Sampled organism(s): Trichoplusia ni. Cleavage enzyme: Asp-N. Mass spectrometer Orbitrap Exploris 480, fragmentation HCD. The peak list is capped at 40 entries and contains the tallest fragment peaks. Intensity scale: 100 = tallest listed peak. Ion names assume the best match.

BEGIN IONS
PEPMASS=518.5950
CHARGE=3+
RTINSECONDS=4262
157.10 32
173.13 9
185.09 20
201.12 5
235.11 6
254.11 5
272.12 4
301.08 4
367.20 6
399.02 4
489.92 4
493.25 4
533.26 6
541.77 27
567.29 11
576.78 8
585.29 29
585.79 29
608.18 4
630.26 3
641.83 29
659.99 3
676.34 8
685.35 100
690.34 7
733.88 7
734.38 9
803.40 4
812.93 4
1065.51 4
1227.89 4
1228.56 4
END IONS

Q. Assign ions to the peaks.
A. 567.29 -> y5, 493.25 -> y8²⁺ +FRD, 541.77 -> y9²⁺ +P, 585.29 -> y10²⁺ +S, 641.83 -> y11²⁺ +L, 685.35 -> y12²⁺ +S, 733.88 -> y13²⁺ +P, 185.09 -> b2 +SP, 272.12 -> b3 +S, 690.34 -> b13²⁺, 1065.51 -> y9-NH3, 533.26 -> y9-NH3²⁺, 576.78 -> y10-NH3²⁺, 676.34 -> y12-H2O²⁺, 254.11 -> b3-H2O, 367.20 -> b4-H2O, 157.10 -> a2, 173.13 -> int. SL-CO, 201.12 -> int. SL, 585.79 -> y10²⁺ 13C, 734.38 -> y13²⁺ 13C

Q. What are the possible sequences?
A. SPSLSPFRDFGTSR (99%)

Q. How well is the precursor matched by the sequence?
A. Theoretical m/z = 518.5951, thus error = -0.2 ppm.

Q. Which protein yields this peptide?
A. AT-rich interactive domain-containing protein 4A isoform X2 (LOC113504862, A0A7E5WQX1), residues 953 to 966.

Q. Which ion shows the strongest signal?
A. The ion y12²⁺ gives the peak at m/z 685.35; it corresponds to the last 12 residues (SLSPFRDFGTSR), charge 2+.

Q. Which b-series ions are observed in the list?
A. b2, b3 and b13.